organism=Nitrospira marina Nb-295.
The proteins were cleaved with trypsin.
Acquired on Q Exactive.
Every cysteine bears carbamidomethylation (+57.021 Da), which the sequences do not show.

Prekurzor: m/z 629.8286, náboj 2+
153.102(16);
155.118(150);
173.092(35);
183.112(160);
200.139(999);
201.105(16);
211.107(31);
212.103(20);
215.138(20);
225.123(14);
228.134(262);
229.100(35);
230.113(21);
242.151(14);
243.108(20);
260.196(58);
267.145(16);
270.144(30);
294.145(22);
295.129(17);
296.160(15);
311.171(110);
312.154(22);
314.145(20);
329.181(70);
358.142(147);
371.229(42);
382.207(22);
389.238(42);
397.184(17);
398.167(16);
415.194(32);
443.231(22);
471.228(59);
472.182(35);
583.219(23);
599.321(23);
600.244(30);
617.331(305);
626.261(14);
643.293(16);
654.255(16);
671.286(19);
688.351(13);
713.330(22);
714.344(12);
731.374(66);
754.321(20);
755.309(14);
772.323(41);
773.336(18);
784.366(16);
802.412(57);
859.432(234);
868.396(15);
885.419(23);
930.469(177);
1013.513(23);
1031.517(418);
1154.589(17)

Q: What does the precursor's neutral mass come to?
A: The expression (m/z − 1.00728) × 2 evaluates to 1257.643 Da.

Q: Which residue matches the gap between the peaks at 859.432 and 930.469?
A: Observed 71.037, residue mass 71.037, matched to alanine (A).

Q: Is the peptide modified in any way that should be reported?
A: Nope.

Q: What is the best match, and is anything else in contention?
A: NITAGANPMEIK, 99%

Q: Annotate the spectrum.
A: 173.092 int TA, 200.139 a2, 201.105 int PM-CO, 211.107 b2-NH3, 212.103 int NP, 215.138 int IT, 228.134 b2, 229.100 int PM, 230.113 int TAG, 243.108 int GAN, 260.196 y2, 311.171 b3-H2O, 312.154 b3-NH3, 314.145 int AGAN, 329.181 b3, 358.142 int PME, 371.229 y3-H2O, 382.207 b4-H2O, 389.238 y3, 471.228 int PMEI, 472.182 int NPME, 599.321 y5-H2O, 617.331 y5, 714.344 y6-NH3, 731.374 y6, 802.412 y7, 859.432 y8, 930.469 y9, 1013.513 y10-H2O, 1031.517 y10

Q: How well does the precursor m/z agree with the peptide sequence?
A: Theoretical m/z = 629.8266, thus error = +3.1 ppm.